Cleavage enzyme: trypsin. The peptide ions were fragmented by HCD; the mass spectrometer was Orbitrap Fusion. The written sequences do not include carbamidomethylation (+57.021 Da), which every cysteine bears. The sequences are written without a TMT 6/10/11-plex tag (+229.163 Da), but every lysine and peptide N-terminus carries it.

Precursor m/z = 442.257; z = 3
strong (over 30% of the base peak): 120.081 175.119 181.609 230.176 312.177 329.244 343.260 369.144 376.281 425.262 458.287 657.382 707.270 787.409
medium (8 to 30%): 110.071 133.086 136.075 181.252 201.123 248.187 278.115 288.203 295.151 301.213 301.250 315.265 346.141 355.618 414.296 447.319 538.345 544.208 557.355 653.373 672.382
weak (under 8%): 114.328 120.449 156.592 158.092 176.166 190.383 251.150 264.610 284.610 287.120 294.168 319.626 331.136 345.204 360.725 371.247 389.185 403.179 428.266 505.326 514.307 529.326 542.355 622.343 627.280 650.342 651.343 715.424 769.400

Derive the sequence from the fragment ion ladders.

The neutral mass calculated from the precursor m/z 442.257 and charge 3+ is 1323.749 Da.

Here is the y series, read from the C-terminus and starting from water plus a proton (19.018):
y1 175.119: +156.101 = R
y2 312.177: +137.058 = H
y3 425.262: +113.085 = L/I
y4 538.345: +113.083 = L/I
y5 653.373: +115.028 = D
Subtracting the last y ion from MH+: 671.38 = a gap that this step does not resolve

b series, N-terminal end first, starting from the mass of a proton (1.007):
b1 343.260: +342.253 = L/I with the terminal +229.16
b2 458.287: +115.027 = D
b3 557.355: +99.068 = V
b4 672.382: +115.027 = D
b5 787.409: +115.027 = D

The peptide IDVDDLLHR is the match, with a theoretical mass of 1323.735 Da. The masses do not tell L from I, so that choice is not read from the ladders.

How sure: secure, 99%
Matched peaks:
175.119,y(1)
312.177,y(2)
156.592,y(2)++
425.262,y(3)
538.345,y(4)
653.373,y(5)
343.260,b(1)
458.287,b(2)
557.355,b(3)
672.382,b(4)
787.409,b(5)
158.092,y(1)-NH3
294.168,y(2)-H2O
295.151,y(2)-NH3
769.400,b(5)-H2O
315.265,a(1)
110.071,immonium H